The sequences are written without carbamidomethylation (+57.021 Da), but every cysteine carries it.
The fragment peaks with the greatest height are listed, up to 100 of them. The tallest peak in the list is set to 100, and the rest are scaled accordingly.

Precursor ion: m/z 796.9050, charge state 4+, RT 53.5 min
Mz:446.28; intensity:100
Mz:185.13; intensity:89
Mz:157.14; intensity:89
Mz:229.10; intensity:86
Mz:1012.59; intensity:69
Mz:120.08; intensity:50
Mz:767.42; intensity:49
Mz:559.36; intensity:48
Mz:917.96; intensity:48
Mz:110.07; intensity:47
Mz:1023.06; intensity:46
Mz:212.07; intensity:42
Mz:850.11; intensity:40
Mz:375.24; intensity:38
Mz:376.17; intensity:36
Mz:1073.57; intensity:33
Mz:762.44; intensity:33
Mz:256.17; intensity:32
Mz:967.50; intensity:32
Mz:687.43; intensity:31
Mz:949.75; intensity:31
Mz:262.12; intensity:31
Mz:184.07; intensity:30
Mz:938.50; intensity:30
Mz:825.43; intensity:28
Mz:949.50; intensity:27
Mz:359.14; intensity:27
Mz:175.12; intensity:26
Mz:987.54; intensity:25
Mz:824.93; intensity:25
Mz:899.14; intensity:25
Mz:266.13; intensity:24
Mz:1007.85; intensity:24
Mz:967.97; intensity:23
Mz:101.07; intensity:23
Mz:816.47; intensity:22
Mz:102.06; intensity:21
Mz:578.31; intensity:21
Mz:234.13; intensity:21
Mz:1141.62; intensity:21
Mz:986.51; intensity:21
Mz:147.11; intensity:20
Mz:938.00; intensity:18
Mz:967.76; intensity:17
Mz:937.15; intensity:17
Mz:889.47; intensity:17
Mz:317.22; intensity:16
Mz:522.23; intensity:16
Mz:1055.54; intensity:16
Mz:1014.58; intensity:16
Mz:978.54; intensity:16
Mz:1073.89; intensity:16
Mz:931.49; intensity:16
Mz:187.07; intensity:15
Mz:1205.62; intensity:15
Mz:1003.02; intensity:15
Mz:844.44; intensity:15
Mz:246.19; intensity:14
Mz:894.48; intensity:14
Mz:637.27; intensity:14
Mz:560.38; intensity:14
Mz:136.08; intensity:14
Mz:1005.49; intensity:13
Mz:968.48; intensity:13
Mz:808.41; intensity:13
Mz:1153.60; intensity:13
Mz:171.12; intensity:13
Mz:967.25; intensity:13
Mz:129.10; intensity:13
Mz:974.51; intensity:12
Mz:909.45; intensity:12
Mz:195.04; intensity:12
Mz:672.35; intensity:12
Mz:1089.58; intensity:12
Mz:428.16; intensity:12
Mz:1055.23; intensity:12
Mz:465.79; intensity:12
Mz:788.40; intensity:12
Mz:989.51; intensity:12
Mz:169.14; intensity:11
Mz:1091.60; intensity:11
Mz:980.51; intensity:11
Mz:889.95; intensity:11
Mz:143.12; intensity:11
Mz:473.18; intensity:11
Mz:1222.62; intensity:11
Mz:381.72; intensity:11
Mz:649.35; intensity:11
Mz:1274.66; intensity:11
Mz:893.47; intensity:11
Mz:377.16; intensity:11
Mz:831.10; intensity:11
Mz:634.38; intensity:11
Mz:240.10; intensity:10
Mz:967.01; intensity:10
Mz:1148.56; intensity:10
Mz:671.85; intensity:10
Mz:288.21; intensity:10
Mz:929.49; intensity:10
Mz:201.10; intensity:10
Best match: NNFNFGGEQSGHIVLLDHNTTGDGMLVAVK, probability 90%
Formula: C138H214N40O45S
Intensity explained: 27%
Source protein: Phosphoglucosamine mutase (glmM, A0A1D2JTH2)
Residues: 320-349
Organism: Brochothrix thermosphacta
Measured neutral mass: 3183.591 Da
Peak assignments:
- imm(Q), 101.07
- imm(E), 102.06
- imm(H), 110.07
- imm(F), 120.08
- y1-H2O, 129.10
- y1, 147.11
- a2, 201.10
- b2-NH3, 212.07
- b2, 229.10
- y2, 246.19
- int. FGG, 262.12
- y3, 317.22
- b3-NH3, 359.14
- b3, 376.17
- b4-NH3, 473.18
- y13²⁺, 671.85
- y13²⁺+i, 672.35
- y24³⁺, 831.10
- y25³⁺, 850.11
- y26³⁺, 899.14
- y27³⁺, 937.15
- y11-H2O, 1073.57
- y11, 1091.60
- b21²⁺, 1148.56
- y25²⁺, 1274.66
Further peaks fit a co-eluting peptide: LAAIQHQPVTYVLTHDSVAVGEDGPTHEPVEQLASLR (5+), giving y1 175.12, b2 185.13, b3 256.17, y2 288.21, y3 375.24, y4 446.28, y5 559.36, b6 634.38, y6 687.43, b7 762.44, y7 816.47, y9 1012.59

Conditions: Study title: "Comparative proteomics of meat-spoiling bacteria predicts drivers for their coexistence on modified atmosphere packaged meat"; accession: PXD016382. Sample details: material: bacterial cells; medium: meat simulation medium; time: exponential growth phase. The digest was prepared with trypsin. MS2 spectra: HCD, acquired on Q Exactive HF-X.